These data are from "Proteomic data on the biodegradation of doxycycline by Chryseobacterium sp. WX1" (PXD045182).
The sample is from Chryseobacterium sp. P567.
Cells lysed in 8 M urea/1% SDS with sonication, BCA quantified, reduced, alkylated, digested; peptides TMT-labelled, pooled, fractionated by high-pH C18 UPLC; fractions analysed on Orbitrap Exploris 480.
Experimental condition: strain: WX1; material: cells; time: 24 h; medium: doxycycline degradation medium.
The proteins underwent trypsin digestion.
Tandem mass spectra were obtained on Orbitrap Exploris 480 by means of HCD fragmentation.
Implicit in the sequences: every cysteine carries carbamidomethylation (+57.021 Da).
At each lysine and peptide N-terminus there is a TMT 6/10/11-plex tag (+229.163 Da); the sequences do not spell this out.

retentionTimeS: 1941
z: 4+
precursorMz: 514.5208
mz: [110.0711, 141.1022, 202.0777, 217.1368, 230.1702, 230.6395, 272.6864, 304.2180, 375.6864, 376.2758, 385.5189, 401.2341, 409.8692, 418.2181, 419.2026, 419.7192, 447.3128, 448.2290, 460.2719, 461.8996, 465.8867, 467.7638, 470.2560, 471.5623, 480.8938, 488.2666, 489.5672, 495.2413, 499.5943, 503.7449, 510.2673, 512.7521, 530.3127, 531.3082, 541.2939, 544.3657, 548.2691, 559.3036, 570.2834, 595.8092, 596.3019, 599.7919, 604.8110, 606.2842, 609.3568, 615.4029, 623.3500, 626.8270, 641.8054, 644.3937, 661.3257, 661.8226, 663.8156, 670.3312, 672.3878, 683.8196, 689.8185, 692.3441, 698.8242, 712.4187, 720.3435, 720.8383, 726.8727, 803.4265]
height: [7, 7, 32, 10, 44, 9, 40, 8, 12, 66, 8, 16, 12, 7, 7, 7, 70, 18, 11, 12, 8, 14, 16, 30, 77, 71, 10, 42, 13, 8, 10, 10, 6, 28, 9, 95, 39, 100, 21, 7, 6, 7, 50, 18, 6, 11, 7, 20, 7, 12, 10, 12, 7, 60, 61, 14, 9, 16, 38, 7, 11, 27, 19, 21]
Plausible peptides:
1. GNSALMIAETANAPAK plus a calcium ion in place of two protons (+37.947 Da), site not determined, 90%
Observed mass: 2054.054 Da
Fragment ions: 559.30 = b4, 544.37 = y3, 488.27 = b3, 447.31 = y2, 376.28 = y1, 672.39 = b5, 230.17 = tag ion, 272.69 = y3^2, 531.31 = a4, 803.43 = b6, 570.28 = y9^2, 626.83 = y10^2, 470.26 = b3-H2O, 401.23 = b2, 692.34 = y11^2, 644.39 = a5, 460.27 = a3, 615.40 = y4, 510.27 = p-NH3^4, 541.29 = b4-H2O, 712.42 = y5-NH3